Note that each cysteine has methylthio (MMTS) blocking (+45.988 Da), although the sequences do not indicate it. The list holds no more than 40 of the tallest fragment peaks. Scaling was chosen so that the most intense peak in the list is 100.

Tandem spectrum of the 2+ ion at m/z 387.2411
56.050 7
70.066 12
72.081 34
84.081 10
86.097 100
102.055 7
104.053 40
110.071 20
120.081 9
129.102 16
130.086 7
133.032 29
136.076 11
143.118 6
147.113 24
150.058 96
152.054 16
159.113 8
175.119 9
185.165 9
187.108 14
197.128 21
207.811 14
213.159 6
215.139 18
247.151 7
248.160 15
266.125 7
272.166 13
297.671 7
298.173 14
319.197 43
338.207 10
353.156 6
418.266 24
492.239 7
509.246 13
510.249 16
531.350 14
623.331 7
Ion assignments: 147.11 [y1 +K] | 248.16 [y2 +T] | 319.20 [y3 +A] | 418.27 [y4 +V] | 531.35 [y5 +L] | 129.10 [y1-H2O] | 130.09 [y1-NH3] | 338.21 [b3-H2O] | 102.06 [a1] | 215.14 [a2] | 72.08 [immonium V] | 84.08 [immonium K-NH3] | 86.10 [immonium L/I]
Candidate sequences:
1. ELLVATK, probability 99%
Mods: none | Molecular formula: C35H64N8O11 | Explained intensity: 43% | Cleavages seen: 5 of 6 | Protein's organism: Mus musculus

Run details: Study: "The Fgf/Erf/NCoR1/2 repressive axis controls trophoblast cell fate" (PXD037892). Organism of origin: Mus musculus. Sample details: strain: TSGFP trophoblast stem cell line; material: trophoblast stem cells; genotype: Tbl1x-3xFlag overexpression; treatment: PD0325901; dose: 3 µM; extract: anti-FLAG co-immunoprecipitation of nuclear extract, on-bead digest; method: Q Exactive HF. Protein digestion was performed with trypsin. Dissociation method: HCD.